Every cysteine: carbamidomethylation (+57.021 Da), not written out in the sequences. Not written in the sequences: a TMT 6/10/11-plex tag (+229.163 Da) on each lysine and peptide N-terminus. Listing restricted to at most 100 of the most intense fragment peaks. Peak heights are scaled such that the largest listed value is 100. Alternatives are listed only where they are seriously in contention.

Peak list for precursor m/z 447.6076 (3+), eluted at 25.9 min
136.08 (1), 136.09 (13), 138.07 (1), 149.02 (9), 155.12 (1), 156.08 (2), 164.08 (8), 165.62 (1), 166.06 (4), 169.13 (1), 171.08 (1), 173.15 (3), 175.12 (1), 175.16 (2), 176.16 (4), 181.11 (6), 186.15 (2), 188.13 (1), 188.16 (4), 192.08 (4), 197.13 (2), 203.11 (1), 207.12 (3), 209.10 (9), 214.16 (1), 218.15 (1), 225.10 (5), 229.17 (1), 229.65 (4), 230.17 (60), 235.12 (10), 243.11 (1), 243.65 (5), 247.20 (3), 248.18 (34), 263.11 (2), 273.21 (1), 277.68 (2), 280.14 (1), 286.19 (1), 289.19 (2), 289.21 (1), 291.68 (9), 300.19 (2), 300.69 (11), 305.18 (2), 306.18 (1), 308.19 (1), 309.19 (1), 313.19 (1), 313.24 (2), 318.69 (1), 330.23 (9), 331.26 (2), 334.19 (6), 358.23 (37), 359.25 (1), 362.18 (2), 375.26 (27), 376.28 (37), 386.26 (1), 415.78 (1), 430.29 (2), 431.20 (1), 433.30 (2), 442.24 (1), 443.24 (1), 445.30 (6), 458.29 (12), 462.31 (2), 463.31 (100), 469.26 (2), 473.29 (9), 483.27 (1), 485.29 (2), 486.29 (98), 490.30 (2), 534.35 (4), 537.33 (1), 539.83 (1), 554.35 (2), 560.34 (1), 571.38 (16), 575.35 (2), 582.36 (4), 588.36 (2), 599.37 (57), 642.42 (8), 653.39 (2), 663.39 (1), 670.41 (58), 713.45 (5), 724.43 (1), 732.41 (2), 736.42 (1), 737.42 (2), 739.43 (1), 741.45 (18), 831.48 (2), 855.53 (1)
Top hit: QQLAAHSK - very high, 99%
Chemical formula: C53[13C]8H103N15[15N]2O16 | Theoretical neutral mass: 1339.7978 Da | Intensity explained: 71% | Cleavages seen: 7 of 7 | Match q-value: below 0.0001 | From protein: Tight junction protein 2 (Tjp2, Q9Z0U1) | Position in protein: 1145-1152 | Species: Mus musculus | Observed mass: 1339.801 Da
Peak assignments:
376.28 → y1
463.31 → y2
300.69 → y3++
855.53 → y6
358.23 → b1
486.29 → b2
599.37 → b3
670.41 → b4
741.45 → b5
483.27 → b7++
359.25 → y1-NH3
445.30 → y2-H2O
582.36 → y3-H2O
291.68 → y3-H2O++
469.26 → b2-NH3
653.39 → b4-NH3
330.23 → a1
458.29 → a2
571.38 → a3
642.42 → a4
713.45 → a5
181.11 → internal AH-CO
209.10 → internal AH
225.10 → internal HS
280.14 → internal AAH
313.19 → internal QLA
230.17 → cleaved tag

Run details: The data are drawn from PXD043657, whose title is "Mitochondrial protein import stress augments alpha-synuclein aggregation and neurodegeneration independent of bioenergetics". Sample source (organism): Mus musculus. Sample conditions: material: spinal cord, Triton X-100 insoluble fraction; extract: 0.5% Triton X-100 insoluble fraction. The proteins had been digested by trypsin. Instrument used: Orbitrap Fusion Lumos.